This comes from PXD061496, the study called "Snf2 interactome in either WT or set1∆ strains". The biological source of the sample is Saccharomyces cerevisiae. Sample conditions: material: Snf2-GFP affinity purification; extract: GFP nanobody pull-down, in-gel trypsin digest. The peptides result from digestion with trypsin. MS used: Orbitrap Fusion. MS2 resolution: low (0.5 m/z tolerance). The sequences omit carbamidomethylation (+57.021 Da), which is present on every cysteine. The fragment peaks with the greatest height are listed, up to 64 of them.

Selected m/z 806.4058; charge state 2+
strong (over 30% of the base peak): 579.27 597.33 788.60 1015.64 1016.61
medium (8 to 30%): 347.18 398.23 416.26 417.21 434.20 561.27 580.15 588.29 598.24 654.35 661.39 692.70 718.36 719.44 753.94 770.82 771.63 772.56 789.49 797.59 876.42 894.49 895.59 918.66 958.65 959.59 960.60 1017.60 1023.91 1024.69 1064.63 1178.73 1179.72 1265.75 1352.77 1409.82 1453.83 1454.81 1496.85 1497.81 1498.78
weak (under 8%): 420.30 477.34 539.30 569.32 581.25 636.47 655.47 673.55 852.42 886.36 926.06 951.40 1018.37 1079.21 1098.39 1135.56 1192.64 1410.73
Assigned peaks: none made
Peptide: no confident match
Observed mass: 1610.797 Da